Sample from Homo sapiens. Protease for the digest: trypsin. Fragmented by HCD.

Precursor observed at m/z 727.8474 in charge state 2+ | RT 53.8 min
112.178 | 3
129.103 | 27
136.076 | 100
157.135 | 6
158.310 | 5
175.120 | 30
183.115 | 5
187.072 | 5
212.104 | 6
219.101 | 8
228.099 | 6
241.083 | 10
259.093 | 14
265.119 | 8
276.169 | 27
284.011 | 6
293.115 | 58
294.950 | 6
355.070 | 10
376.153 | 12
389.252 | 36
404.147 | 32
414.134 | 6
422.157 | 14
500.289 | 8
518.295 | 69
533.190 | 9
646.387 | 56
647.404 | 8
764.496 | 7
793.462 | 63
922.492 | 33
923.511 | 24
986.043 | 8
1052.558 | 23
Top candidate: [Gln->pyro-Glu]-QEYEEFKELTR
Confidence: 0.99
Theoretical neutral mass: 1453.6725 Da | Error: +5.3 ppm | Backbone bonds with an ion: 9 of 10 | Species: Homo sapiens | Neutral mass: 1453.680 Da
Annotated peaks: 136.076 = immonium Y, 175.120 = y1, 241.083 = b2, 259.093 = internal EE, 265.119 = internal EY-CO, 276.169 = y2, 293.115 = internal EY, 376.153 = a3, 389.252 = y3, 404.147 = b3, 422.157 = internal EYE, 500.289 = y4-H2O, 518.295 = y4, 533.190 = b4, 646.387 = y5, 793.462 = y6